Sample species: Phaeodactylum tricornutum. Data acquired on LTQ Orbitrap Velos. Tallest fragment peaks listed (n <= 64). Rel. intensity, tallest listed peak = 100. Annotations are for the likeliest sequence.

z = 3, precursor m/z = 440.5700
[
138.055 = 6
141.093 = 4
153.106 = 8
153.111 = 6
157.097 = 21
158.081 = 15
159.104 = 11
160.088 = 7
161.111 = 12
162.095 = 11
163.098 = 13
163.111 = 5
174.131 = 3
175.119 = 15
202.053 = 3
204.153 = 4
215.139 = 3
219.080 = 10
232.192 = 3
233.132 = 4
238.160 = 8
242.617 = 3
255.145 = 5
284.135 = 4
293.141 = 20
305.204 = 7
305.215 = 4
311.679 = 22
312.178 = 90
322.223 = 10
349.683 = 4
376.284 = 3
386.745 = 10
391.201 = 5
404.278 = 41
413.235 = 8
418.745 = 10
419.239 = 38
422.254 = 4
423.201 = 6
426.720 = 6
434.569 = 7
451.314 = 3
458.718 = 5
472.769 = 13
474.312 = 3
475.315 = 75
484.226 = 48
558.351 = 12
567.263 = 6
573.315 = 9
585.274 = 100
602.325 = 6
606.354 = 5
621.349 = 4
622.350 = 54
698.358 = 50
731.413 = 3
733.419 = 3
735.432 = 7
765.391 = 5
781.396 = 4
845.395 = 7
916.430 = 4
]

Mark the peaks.
175.119 (y_1 +R); 312.178 (y_2 +H); 484.226 (y_4 +GD); 242.617 (y_4(2+)); 585.274 (y_5 +T); 293.141 (y_5(2+)); 698.358 (y_6 +I); 349.683 (y_6(2+)); 845.395 (y_7 +M(+15.99)); 423.201 (y_7(2+)); 916.430 (y_8 +A); 458.718 (y_8(2+)); 404.278 (b_1 +(+304.21)-V); 475.315 (b_2 +A); 622.350 (b_3 +M(+15.99)); 735.432 (b_4 +I); 567.263 (y_5-H2O); 284.135 (y_5-H2O(2+)); 781.396 (y_7-CH4SO); 391.201 (y_7-CH4SO(2+)); 426.720 (y_8-CH4SO(2+)); 558.351 (b_3-CH4SO); 376.284 (a_1); 419.239 (prec-CH4SO(3+)); 434.569 (prec-H2O(3+)); 215.139 (internal-IT); 219.080 (internal-AM(+15.99)); 305.215 (whole tag)

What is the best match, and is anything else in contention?
- (+304.21)-VAM(+15.99)ITGDHR	0.99

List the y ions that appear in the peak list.
y1, y2, y4, y5, y6, y7 and y8.